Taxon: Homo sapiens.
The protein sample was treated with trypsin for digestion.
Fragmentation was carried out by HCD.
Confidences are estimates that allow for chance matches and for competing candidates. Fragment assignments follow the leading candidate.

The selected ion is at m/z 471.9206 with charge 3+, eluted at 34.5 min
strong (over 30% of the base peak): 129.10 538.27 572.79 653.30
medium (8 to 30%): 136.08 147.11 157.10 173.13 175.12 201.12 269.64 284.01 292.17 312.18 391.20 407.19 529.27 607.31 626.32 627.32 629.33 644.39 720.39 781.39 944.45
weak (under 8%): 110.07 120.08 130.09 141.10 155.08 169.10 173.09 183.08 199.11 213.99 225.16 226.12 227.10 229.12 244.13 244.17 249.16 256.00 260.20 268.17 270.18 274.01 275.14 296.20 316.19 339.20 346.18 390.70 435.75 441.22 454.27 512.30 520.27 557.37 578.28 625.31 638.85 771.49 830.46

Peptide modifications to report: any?
No modification to report.

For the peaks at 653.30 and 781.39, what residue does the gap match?
Measured gap 128.09 versus residue mass 128.09: a match to lysine (K).

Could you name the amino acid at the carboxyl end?
R (arginine).

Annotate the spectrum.
110.07 [imm H] | 129.10 [a2] | 136.08 [imm Y] | 157.10 [b2] | 173.13 [int LS-CO] | 175.12 [y1] | 199.11 [int PE-CO] | 201.12 [int LS] | 227.10 [int PE] | 244.13 [int KD] | 269.64 [y4++] | 270.18 [b3] | 292.17 [int YK] | 312.18 [y2] | 339.20 [b4-H2O] | 391.20 [y6++] | 407.19 [int YKD] | 441.22 [y3] | 520.27 [y8-H2O++] | 529.27 [y8++] | 538.27 [y4] | 572.79 [y9++] | 629.33 [y10++] | 653.30 [y5] | 781.39 [y6] | 944.45 [y7]

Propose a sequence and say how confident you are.
GVLSIYKDPEHR
Confidence: very high

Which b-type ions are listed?
b2 and b3.

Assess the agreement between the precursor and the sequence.
The theoretical value, m/z 471.9210, yields a relative error of -0.9 ppm.

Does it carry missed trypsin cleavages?
Yes, 1; the enzyme did not cut after K7.